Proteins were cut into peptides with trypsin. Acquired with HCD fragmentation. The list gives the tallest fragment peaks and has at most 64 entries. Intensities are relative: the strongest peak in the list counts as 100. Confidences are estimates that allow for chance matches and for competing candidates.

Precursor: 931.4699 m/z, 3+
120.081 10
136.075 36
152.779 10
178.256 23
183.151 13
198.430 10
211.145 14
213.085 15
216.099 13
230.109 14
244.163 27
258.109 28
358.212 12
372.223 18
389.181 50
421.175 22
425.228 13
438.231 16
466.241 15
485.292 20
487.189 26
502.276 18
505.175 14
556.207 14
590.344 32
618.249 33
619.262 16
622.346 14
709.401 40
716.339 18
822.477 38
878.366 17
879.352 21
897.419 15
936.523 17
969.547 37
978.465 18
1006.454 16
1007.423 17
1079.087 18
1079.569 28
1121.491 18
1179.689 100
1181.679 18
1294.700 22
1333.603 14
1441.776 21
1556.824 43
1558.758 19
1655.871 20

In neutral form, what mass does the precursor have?
2791.388 Da, calculated as (m/z − 1.00728) × 3.

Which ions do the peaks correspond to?
y2 244.16; y4 372.22; y7 709.40; y8 822.48; y9 969.55; y11 1179.69; y11^2+ 590.34; y12 1294.70; y13 1441.78; y14 1556.82; y15 1655.87; y19^2+ 1079.09; b2 258.11; b3 421.18; b5-H2O 618.25; b7-H2O 878.37; b7-NH3 879.35; b8-NH3 1007.42; b11-H2O 1333.60; a2 230.11; internal PL 211.15; internal DP 213.09; internal PLF 358.21; internal PYQ 389.18; F immonium 120.08; Y immonium 136.08

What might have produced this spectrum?
  QEYTNPYQLVDFDPLFISHLGAPK (confidence 99%)

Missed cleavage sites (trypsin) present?
No missed sites.

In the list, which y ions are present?
y2, y4, y7, y8, y9, y11, y12, y13, y14, y15 and y19.

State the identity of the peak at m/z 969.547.
m/z 969.547 is due to y9, that is, the last 9 residues (FISHLGAPK), charge 1+.